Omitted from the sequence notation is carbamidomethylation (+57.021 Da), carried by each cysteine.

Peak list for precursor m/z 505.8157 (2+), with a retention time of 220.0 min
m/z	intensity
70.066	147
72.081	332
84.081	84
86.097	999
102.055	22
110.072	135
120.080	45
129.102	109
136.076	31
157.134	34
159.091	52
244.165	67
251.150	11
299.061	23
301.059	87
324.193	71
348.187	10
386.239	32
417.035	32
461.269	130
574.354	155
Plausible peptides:
* [Gln->pyro-Glu]-QLVLLLNSK (99%)
PTMs: cyclisation to pyroglutamate on the N-terminus
Molecular formula: C47H83N11O13
Theoretical neutral mass: 1009.6172 Da
Explained intensity: 73%
Backbone bonds with an ion: 4 of 8
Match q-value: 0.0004
Protein: Peptidase (PP_4583, Q88E83)
Marked peaks: 72.081 V immonium, 84.081 K-NH3 immonium, 86.097 L/I immonium, 129.102 y1-H2O, 324.193 b3, 348.187 y3, 461.269 y4, 574.354 y5

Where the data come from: The sample under study is from Pseudomonas putida KT2440. Sample conditions: strain: PaW85 (KT2440 isogenic); material: whole cells; genotype: rluA deletion; medium: M9 glucose + casamino acids; time: mid-log phase. Proteins were cut into peptides with trypsin. Which instrument? LTQ Orbitrap XL.